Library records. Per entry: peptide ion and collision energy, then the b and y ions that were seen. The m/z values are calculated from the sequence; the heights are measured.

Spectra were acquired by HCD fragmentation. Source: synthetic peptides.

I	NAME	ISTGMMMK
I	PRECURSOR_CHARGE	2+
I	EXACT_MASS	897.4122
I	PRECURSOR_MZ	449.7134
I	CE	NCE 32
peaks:
peak 147.1128 I=19 = y1,
peak 201.1234 I=22 = b2,
peak 278.1533 I=31 = y2,
peak 409.1938 I=27 = y3,
peak 540.2343 I=8 = y4,
peak 597.2557 I=29 = y5,
peak 698.3034 I=54 = y6,
peak 785.3354 I=100 = y7

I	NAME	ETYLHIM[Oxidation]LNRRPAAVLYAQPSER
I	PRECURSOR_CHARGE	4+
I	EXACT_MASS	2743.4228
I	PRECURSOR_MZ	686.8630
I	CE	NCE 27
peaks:
peak 175.1190 I=3 = y1,
peak 231.0975 I=3 = b2,
peak 244.6268 I=20 = y4^2+,
peak 308.6561 I=2 = y5^2+,
peak 344.1747 I=1 = y6^2+,
peak 391.1936 I=4 = y3,
peak 394.1609 I=1 = b3,
peak 425.7063 I=2 = y7^2+,
peak 488.2463 I=100 = y4,
peak 594.6542 I=2 = b15^3+,
peak 616.3049 I=21 = y5,
peak 632.3489 I=8 = b16^3+,
peak 644.3038 I=1 = b5,
peak 663.3547 I=2 = y17^3+,
peak 701.0494 I=4 = y18^3+,
peak 710.3823 I=18 = b18^3+,
peak 746.7357 I=17 = y19^3+,
peak 753.0685 I=11 = b19^3+,
peak 784.4304 I=9 = y20^3+,
peak 785.4194 I=4 = b20^3+,
peak 807.4471 I=1 = y14^2+,
peak 838.7848 I=16 = y21^3+,
peak 850.4053 I=8 = y7,
peak 872.4673 I=3 = y22^3+,
peak 891.4776 I=7 = b15^2+,
peak 948.0197 I=22 = b16^2+,
peak 1029.5513 I=13 = b17^2+,
peak 1051.0704 I=2 = y18^2+,
peak 1065.0698 I=16 = b18^2+,
peak 1129.0991 I=6 = b19^2+

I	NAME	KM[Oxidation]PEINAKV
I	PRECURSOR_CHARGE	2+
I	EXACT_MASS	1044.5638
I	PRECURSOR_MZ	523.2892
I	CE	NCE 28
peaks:
peak 118.0863 I=2 = y1,
peak 246.1812 I=13 = y2,
peak 276.1376 I=34 = b2,
peak 317.2183 I=4 = y3,
peak 365.1836 I=3 = b6^2+,
peak 385.7240 I=1 = y7^2+,
peak 400.7022 I=2 = b7^2+,
peak 431.2613 I=4 = y4,
peak 459.2417 I=11 = y8^2+,
peak 464.7497 I=5 = b8^2+,
peak 502.2330 I=5 = b4,
peak 544.3453 I=3 = y5,
peak 615.3171 I=7 = b5,
peak 673.3879 I=1 = y6,
peak 729.3600 I=12 = b6,
peak 770.4407 I=100 = y7,
peak 800.3971 I=37 = b7,
peak 917.4761 I=17 = y8,
peak 928.4921 I=2 = b8

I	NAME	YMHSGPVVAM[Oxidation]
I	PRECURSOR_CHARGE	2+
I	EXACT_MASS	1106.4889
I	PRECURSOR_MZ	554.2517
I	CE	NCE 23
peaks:
peak 166.0532 I=74 = y1,
peak 237.0903 I=100 = y2,
peak 336.1588 I=22 = y3,
peak 432.1700 I=4 = b3,
peak 435.2272 I=1 = y4,
peak 436.2102 I=5 = b8^2+,
peak 471.7287 I=10 = b9^2+,
peak 519.2020 I=4 = b4,
peak 532.2800 I=2 = y5,
peak 576.2235 I=4 = b5,
peak 589.3014 I=1 = y6,
peak 676.3334 I=2 = y7,
peak 772.3447 I=37 = b7,
peak 813.3923 I=2 = y8,
peak 871.4131 I=96 = b8,
peak 942.4502 I=73 = b9

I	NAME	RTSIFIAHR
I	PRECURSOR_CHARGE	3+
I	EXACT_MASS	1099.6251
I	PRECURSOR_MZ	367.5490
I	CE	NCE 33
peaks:
peak 156.5926 I=5 = y2^2+,
peak 175.1190 I=100 = y1,
peak 192.1111 I=5 = y3^2+,
peak 258.1561 I=9 = b2,
peak 312.1779 I=20 = y2,
peak 345.1881 I=40 = b3,
peak 383.2150 I=92 = y3,
peak 458.2722 I=70 = b4,
peak 496.2990 I=46 = y4,
peak 605.3406 I=53 = b5,
peak 643.3674 I=20 = y5

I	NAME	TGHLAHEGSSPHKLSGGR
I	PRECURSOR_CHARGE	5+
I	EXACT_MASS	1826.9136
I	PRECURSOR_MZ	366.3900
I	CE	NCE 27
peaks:
peak 159.0764 I=24 = b2,
peak 175.1190 I=24 = y1,
peak 232.1404 I=40 = y2,
peak 284.4997 I=36 = y8^3+,
peak 289.1619 I=78 = y3,
peak 296.1353 I=27 = b3,
peak 309.1901 I=29 = y6^2+,
peak 376.1939 I=100 = y4,
peak 377.7196 I=76 = y7^2+,
peak 426.2459 I=67 = y8^2+,
peak 450.2287 I=22 = y13^3+,
peak 473.9078 I=19 = y14^3+,
peak 489.2780 I=99 = y5,
peak 541.7887 I=39 = y11^2+,
peak 606.3100 I=34 = y12^2+,
peak 617.3729 I=34 = y6

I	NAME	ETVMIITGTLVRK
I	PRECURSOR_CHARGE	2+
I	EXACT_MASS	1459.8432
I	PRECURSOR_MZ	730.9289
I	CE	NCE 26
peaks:
peak 147.1128 I=32 = y1,
peak 330.1660 I=27 = b3,
peak 461.2065 I=23 = b4,
peak 566.3495 I=20 = y10^2+,
peak 574.2905 I=26 = b5,
peak 615.8837 I=26 = y11^2+,
peak 616.4141 I=9 = y5,
peak 673.4355 I=39 = y6,
peak 774.4832 I=66 = y7,
peak 887.5673 I=100 = y8,
peak 1000.6514 I=46 = y9,
peak 1131.6918 I=24 = y10

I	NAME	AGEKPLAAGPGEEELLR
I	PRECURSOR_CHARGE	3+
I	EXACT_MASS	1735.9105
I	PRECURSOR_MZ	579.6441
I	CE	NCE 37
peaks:
peak 129.0659 I=9 = b2,
peak 175.1190 I=38 = y1,
peak 201.1472 I=1 = y3^2+,
peak 258.1085 I=7 = b3,
peak 288.2030 I=17 = y2,
peak 298.6738 I=1 = b6^2+,
peak 330.1898 I=1 = y5^2+,
peak 334.1923 I=3 = b7^2+,
peak 369.7109 I=2 = b8^2+,
peak 386.2034 I=12 = b4,
peak 398.2216 I=2 = b9^2+,
peak 401.2871 I=26 = y3,
peak 446.7480 I=1 = b10^2+,
peak 471.7482 I=67 = y8^2+,
peak 475.2587 I=1 = b11^2+,
peak 483.2562 I=6 = b5,
peak 500.2589 I=5 = y9^2+,
peak 530.3297 I=38 = y4,
peak 596.3402 I=14 = b6,
peak 659.3723 I=54 = y5,
peak 667.3774 I=40 = b7,
peak 676.3644 I=1 = y13^2+,
peak 738.4145 I=9 = b8,
peak 740.4119 I=1 = y14^2+,
peak 788.4149 I=28 = y6,
peak 795.4359 I=27 = b9,
peak 845.4363 I=100 = y7,
peak 942.4891 I=29 = y8,
peak 949.5101 I=1 = b11,
peak 999.5106 I=14 = y9,
peak 1070.5476 I=5 = y10,
peak 1078.5527 I=1 = b12,
peak 1141.5848 I=2 = y11,
peak 1254.6688 I=1 = y12,
peak 1351.7216 I=2 = y13

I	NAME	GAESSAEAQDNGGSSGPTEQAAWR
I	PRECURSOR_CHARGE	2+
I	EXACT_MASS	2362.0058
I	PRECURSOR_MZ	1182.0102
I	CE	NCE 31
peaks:
peak 129.0659 I=12 = b2,
peak 175.1190 I=61 = y1,
peak 258.1085 I=18 = b3,
peak 345.1405 I=14 = b4,
peak 361.1983 I=100 = y2,
peak 432.1725 I=14 = b5,
peak 432.2354 I=83 = y3,
peak 503.2096 I=14 = b6,
peak 503.2725 I=75 = y4,
peak 631.3311 I=84 = y5,
peak 632.2522 I=22 = b7,
peak 703.2893 I=30 = b8,
peak 760.3737 I=37 = y6,
peak 831.3479 I=20 = b9,
peak 946.3748 I=12 = b10,
peak 958.4741 I=77 = y8,
peak 1015.4955 I=90 = y9,
peak 1102.5276 I=76 = y10,
peak 1189.5596 I=36 = y11,
peak 1246.5811 I=50 = y12,
peak 1303.6025 I=76 = y13,
peak 1417.6455 I=74 = y14,
peak 1532.6724 I=84 = y15,
peak 1660.7310 I=54 = y16,
peak 1731.7681 I=51 = y17,
peak 1860.8107 I=16 = y18